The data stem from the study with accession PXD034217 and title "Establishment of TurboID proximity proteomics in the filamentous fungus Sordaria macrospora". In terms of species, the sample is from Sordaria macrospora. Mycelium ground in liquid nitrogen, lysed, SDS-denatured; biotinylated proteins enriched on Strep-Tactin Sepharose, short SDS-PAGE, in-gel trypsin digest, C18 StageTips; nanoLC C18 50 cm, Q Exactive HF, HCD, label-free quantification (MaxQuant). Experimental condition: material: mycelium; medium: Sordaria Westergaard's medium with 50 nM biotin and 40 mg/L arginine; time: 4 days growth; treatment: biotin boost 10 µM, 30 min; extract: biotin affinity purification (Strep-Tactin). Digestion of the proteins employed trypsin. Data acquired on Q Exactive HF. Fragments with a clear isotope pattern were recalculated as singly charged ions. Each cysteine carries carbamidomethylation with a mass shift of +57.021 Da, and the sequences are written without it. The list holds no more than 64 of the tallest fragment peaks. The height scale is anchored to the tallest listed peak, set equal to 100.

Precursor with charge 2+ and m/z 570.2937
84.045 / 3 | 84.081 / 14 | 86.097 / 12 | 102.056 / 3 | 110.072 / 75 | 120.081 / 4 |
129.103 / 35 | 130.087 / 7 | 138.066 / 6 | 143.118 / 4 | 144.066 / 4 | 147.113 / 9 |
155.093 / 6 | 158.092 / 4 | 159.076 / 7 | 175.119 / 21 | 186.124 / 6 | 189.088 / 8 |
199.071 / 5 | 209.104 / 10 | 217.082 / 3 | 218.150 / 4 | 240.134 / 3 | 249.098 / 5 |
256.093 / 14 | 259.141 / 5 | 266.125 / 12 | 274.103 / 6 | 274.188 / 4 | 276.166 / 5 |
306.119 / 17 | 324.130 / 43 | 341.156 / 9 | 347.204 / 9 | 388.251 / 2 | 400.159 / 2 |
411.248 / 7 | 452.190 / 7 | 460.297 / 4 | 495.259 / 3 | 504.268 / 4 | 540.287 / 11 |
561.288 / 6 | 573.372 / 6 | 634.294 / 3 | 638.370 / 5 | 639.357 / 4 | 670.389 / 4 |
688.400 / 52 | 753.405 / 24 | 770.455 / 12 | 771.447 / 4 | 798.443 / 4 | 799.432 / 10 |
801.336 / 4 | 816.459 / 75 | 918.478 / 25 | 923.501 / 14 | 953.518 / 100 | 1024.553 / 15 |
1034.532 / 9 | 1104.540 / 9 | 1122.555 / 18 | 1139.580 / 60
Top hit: DAHQS[Formyl]LLATR (90%)
Chemical formula: C47H78N16O17
Theoretical neutral mass: 1138.5731 Da
Mass error: -0.2 ppm
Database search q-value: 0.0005
Neutral mass: 1138.573 Da
Labelled peaks:
* 175.12 = y1 +R
* 276.17 = y2 +T
* 347.20 = y3 +A
* 573.37 = y5 +LL
* 688.40 = y6 +S[Formyl]
* 816.46 = y7 +Q
* 953.52 = y8 +H
* 1024.55 = y9 +A
* 324.13 = b3 +DAH
* 452.19 = b4 +Q
* 158.09 = y1-NH3
* 259.14 = y2-NH3
* 670.39 = y6-H2O
* 798.44 = y7-H2O
* 799.43 = y7-NH3
* 504.27 = y9-NH3++
* 306.12 = b3-H2O
* 159.08 = a2
* 561.29 = precursor-H2O++
* 1139.58 = precursor
* 209.10 = int(AH)
* 266.13 = int(HQ)
* 84.05 = Q-NH3 immonium
* 86.10 = L/I immonium
* 110.07 = H immonium